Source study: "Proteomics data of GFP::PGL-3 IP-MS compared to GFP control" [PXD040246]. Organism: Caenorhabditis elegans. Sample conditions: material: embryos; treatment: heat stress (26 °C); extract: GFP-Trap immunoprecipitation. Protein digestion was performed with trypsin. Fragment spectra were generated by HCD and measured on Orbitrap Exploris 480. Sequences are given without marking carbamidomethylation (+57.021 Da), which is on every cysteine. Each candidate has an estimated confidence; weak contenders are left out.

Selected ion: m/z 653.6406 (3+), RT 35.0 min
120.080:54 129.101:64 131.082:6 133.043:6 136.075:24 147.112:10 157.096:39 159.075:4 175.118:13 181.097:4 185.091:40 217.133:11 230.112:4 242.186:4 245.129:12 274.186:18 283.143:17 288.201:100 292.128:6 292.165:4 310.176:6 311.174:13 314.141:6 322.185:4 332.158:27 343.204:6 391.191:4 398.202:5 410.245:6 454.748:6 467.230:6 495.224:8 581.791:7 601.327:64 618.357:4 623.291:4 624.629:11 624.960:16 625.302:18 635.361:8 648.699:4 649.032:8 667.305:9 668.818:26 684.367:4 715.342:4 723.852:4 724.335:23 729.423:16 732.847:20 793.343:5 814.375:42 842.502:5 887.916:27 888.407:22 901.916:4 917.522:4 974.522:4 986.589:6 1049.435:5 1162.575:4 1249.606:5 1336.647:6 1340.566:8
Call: SPFYQSSCCLKPTDLR, probability 99%
Share of listed intensity explained: 70% | Protein: UDENN FNIP1/2-type domain-containing protein (fnip-2, H2L0I8) | Species: Caenorhabditis elegans | Precursor neutral mass: 1957.900 Da
What each peak is: 120.080 (imm(F)); 133.043 (imm(C(cam))); 136.075 (imm(Y)); 157.096 (a2); 175.118 (y1); 185.091 (b2); 217.133 (internal PF-28); 242.186 (internal LK); 245.129 (internal PF); 288.201 (y2); 292.128 (internal YQ); 292.165 (y5-18^2); 332.158 (b3); 467.230 (a4); 495.224 (b4); 581.791 (y9^2); 601.327 (y5); 623.291 (b5); 624.629 (y15^3); 624.960 (y15^3 M+1); 625.302 (y10^2); 668.818 (y11^2); 723.852 (y12-18^2); 724.335 (y12-17^2); 729.423 (y6); 732.847 (y12^2); 814.375 (y13^2); 842.502 (y7); 887.916 (y14^2); 1162.575 (y9); 1249.606 (y10); 1336.647 (y11); 1340.566 (b11-18)